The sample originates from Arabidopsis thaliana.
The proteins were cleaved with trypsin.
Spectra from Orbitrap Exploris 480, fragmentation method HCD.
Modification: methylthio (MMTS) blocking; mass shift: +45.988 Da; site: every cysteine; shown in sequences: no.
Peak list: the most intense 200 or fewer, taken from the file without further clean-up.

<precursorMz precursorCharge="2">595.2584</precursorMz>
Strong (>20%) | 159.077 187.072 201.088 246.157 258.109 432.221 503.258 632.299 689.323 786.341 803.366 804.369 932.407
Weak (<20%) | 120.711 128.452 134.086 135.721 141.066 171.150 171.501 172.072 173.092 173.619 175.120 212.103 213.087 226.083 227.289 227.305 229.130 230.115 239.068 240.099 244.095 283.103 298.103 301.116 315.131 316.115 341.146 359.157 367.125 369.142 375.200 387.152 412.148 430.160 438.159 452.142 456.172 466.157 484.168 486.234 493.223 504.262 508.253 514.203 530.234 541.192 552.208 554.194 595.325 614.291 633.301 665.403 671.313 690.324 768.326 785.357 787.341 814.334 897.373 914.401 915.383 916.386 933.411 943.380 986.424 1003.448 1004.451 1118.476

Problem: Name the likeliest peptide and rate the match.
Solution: ADAENGEAGEAR
Confidence: 0.99
Next best: none found

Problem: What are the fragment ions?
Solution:
  159.077 a2
  172.072 int(NG)
  173.092 int(AE-CO)
  175.120 y1
  187.072 b2
  201.088 int(AE)
  226.083 int(EN-H2O)
  229.130 y2-NH3
  230.115 a3
  240.099 b3-H2O
  244.095 int(EN)
  246.157 y2
  258.109 b3
  283.103 int(ENG-H2O)
  298.103 int(DAE-H2O)
  301.116 int(ENG)
  315.131 int(AEN)
  316.115 int(DAE)
  359.157 a4
  369.142 b4-H2O
  375.200 y3
  387.152 b4
  430.160 int(DAEN)
  432.221 y4
  484.168 b5-NH3
  486.234 y5-NH3
  493.223 y10-H2O(2+)
  503.258 y5
  504.262 y5+i
  541.192 b6-NH3
  614.291 y6-H2O
  632.299 y6
  633.301 y6+i
  671.313 y7-H2O
  689.323 y7
  690.324 y7+i
  785.357 y8-H2O
  786.341 y8-NH3
  787.341 y8-NH3+i
  803.366 y8
  804.369 y8+i
  914.401 y9-H2O
  915.383 y9-NH3
  916.386 y9-NH3+i
  932.407 y9
  933.411 y9+i
  986.424 y10-NH3
  1003.448 y10
  1004.451 y10+i
  1118.476 y11

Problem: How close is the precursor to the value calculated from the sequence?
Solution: m/z calculated: 595.2576. Resulting error: +1.3 ppm.